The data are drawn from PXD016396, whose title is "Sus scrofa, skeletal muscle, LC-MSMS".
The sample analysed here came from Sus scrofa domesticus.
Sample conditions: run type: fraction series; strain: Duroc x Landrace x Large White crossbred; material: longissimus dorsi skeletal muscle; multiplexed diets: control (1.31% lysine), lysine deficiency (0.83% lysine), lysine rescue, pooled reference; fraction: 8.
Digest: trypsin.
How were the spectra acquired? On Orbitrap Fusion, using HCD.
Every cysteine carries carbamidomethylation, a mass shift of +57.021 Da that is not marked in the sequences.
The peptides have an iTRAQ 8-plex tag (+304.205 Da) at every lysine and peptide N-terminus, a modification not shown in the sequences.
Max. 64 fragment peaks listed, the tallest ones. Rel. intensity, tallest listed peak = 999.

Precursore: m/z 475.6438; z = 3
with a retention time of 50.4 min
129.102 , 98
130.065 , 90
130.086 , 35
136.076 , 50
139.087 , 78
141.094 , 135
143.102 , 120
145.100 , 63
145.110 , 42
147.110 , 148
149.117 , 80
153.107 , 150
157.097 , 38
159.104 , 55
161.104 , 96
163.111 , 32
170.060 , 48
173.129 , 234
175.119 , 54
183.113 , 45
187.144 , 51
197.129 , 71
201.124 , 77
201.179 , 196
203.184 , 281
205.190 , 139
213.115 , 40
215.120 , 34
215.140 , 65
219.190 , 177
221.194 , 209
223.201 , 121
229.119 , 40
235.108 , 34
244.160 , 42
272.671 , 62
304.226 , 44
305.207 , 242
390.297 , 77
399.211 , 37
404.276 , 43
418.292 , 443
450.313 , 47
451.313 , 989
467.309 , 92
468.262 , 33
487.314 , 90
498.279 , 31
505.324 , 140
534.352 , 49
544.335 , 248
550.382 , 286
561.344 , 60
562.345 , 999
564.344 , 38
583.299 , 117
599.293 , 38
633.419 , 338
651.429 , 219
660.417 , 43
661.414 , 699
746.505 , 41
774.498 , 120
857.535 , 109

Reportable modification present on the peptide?
No, nothing to report.

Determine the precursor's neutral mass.
1423.910 Da, found by subtracting 1.00728 from the m/z and multiplying the difference by 3.

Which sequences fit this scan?
LSGVLTVK (prob. 99%)

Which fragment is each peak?
int(GV-CO) at 129.10 | int(GV) at 157.10 | a1 at 390.30 | b1 at 418.29 | y1 at 451.31 | b2-H2O at 487.31 | b2 at 505.32 | a3 at 534.35 | b3-H2O at 544.34 | y2 at 550.38 | b3 at 562.35 | y3-H2O at 633.42 | y3 at 651.43 | b4 at 661.41 | y4-H2O at 746.51 | b5 at 774.50 | b6-H2O at 857.54

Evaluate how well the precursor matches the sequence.
Referenced to the computed m/z of 475.6481, the error is -9.0 ppm.